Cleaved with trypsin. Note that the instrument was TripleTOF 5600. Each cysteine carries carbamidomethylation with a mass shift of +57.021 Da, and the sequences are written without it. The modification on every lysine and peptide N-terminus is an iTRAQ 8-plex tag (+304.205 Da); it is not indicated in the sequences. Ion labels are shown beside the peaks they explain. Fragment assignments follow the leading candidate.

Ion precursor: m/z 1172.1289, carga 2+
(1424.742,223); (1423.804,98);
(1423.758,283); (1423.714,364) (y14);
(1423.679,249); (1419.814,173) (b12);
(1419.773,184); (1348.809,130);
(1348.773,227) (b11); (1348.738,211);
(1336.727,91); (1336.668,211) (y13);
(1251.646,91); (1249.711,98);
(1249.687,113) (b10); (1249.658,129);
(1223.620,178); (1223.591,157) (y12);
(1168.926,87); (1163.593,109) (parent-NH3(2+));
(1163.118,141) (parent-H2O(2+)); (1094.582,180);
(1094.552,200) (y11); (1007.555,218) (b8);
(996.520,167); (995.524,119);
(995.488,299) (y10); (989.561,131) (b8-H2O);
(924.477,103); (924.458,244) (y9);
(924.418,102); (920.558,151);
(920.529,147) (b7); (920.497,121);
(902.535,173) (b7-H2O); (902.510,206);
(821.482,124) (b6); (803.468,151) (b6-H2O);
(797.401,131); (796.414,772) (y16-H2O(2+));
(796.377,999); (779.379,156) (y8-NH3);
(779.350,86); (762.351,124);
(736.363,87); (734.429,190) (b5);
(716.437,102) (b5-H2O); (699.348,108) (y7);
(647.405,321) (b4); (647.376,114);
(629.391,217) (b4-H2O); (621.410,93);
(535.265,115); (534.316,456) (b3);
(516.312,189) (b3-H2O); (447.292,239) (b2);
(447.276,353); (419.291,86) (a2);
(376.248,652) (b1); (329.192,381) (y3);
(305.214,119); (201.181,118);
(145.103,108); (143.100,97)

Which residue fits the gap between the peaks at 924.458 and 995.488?
The distance between the peaks is 71.030, which fits the residue mass of alanine (A), 71.037.

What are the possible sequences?
  AASISSVSLEVAQPGPSEGPR (0.99)